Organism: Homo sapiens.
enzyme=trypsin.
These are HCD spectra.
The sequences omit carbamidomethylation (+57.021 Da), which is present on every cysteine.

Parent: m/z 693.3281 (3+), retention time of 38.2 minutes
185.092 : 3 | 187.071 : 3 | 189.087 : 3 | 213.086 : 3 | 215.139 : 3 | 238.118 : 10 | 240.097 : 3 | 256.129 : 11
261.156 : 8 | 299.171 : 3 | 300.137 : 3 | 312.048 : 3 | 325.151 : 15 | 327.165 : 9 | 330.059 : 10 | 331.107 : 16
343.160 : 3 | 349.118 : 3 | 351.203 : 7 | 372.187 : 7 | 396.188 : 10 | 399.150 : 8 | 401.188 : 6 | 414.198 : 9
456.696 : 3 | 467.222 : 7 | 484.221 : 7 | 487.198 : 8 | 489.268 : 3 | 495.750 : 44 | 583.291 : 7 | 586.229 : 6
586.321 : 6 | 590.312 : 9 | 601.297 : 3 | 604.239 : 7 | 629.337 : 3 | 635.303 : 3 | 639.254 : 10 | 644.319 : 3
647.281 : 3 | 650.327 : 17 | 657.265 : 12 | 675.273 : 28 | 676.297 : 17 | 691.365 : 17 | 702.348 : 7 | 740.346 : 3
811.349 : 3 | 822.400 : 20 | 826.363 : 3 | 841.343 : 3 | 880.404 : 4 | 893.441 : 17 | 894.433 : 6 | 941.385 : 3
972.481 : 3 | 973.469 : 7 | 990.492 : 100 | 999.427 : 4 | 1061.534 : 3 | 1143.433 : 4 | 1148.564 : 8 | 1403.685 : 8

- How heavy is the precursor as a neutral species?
  The m/z less the proton mass (1.00728), all multiplied by 3, is 2076.962 Da.

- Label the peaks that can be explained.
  {"internal-PS": 185.092, "b2": 189.087, "internal-PSA-18": 238.118, "internal-PSA": 256.129, "y2": 261.156, "internal-PAM": 300.137, "internal-VEN-18": 325.151, "internal-PSAA": 327.165, "b3-18": 331.107, "internal-VEN": 343.160, "b3": 349.118, "y3-18": 372.187, "internal-PAMT": 401.188, "internal-PSASA": 414.198, "y4": 489.268, "y9^2": 495.750, "b6-18": 586.229, "y5": 590.312, "y12-18^2": 601.297, "b6": 604.239, "a7": 647.281, "b7-18": 657.265, "b7": 675.273, "y6": 691.365, "y14^2": 702.348, "y7": 822.400, "b9-18": 841.343, "y8": 893.441, "y9-18": 972.481, "y9-17": 973.469, "y9": 990.492, "b11-18": 999.427, "y10": 1061.534, "y11": 1148.564, "y14": 1403.685}

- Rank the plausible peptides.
  1) STCPSAAPSASAPAMTTVENK, 99%

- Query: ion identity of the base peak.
  The identity of the m/z 990.492 peak is y9: the last 9 residues (PAMTTVENK), charge 1+.

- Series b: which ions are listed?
  b2, b3, b6 and b7.

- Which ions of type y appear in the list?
  y2, y4, y5, y6, y7, y8, y9, y10, y11 and y14.

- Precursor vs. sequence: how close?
  Referenced to the computed m/z of 693.3225, the error is +8.1 ppm.